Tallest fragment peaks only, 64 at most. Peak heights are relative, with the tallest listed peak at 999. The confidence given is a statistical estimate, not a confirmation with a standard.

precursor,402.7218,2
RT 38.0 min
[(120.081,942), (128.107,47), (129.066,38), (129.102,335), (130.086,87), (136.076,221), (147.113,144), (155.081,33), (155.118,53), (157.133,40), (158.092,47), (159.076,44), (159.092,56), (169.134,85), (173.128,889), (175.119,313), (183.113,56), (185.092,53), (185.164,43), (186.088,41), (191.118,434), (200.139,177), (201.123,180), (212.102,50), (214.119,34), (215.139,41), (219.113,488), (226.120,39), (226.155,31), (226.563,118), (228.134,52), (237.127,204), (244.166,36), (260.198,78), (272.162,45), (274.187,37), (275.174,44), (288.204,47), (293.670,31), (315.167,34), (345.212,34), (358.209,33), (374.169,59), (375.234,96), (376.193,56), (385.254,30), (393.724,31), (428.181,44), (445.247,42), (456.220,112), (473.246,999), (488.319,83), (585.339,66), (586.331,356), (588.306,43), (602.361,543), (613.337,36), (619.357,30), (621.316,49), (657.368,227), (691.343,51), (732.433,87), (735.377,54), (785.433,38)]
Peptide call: FALPNSR
Estimated probability: 0.99
Chemical formula: C36H57N11O10
Precursor mass error: +0.1 ppm
Bonds covered: 5 of 6
Protein: ATP-dependent Clp protease proteolytic subunit (clpP, H9UD66)
Protein positions: 124-130
Organism: Fervidobacterium pennivorans
Precursor neutral mass: 803.429 Da
Order taken from the database: N5-S6
Peak assignments:
120.081 → Imm-F
158.092 → y1-NH3
175.119 → y1
191.118 → a2
212.102 → PN internal
219.113 → b2
237.127 → y4++
293.670 → y5++
376.193 → y3
456.220 → y4-NH3
473.246 → y4
586.331 → y5
657.368 → y6

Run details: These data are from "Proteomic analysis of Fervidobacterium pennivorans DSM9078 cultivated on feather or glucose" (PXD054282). Material from Fervidobacterium pennivorans DSM 9078 was analysed. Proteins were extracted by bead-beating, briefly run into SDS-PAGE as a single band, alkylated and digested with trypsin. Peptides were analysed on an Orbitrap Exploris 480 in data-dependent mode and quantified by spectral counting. Sample conditions: strain: DSM 9078; genome: CP003260. The digest was prepared with trypsin. Instrument | Orbitrap Exploris 480.